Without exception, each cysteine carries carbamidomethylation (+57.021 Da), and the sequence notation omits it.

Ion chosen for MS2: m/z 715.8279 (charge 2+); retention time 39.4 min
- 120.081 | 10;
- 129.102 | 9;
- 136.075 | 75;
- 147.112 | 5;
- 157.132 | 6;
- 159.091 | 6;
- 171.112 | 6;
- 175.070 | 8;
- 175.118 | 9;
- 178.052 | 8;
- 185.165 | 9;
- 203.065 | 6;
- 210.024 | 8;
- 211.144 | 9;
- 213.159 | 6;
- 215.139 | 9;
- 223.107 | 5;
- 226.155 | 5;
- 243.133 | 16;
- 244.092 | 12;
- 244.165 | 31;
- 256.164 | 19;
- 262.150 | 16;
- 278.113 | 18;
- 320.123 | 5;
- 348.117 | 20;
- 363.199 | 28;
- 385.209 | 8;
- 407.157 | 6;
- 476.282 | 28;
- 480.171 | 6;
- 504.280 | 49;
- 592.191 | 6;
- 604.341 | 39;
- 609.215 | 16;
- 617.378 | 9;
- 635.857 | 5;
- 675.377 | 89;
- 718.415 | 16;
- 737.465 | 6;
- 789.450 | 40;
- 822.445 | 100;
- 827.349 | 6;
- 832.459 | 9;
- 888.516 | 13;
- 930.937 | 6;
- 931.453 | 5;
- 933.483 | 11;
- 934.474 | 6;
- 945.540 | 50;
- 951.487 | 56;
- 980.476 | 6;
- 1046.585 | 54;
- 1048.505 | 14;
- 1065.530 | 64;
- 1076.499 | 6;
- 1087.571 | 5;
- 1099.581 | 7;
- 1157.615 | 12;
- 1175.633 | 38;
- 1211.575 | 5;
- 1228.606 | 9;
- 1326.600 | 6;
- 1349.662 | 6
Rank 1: DSYNEFAQLTSR, near certain
PTMs: none
Theoretical neutral mass: 1429.6474 Da
Precursor error: -4.3 ppm
Bonds covered: 10 of 11
Precursor neutral mass: 1429.641 Da
Explained peaks: 120.081: F immonium, 136.075: Y immonium, 175.070: a2, 175.118: y1, 203.065: b2, 215.139: internal-LT, 244.092: internal-NE, 262.150: y2, 278.113: internal-YN, 348.117: b3-H2O, 363.199: y3, 407.157: internal-YNE, 476.282: y4, 480.171: b4, 592.191: b5-NH3, 604.341: y5, 609.215: b5, 675.377: y6, 822.445: y7, 933.483: y8-H2O, 951.487: y8, 1048.505: y9-NH3, 1065.530: y9, 1211.575: y10-NH3

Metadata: Proteins were cut into peptides with trypsin. The peptide ions were fragmented by HCD; the mass spectrometer was LTQ Orbitrap Elite.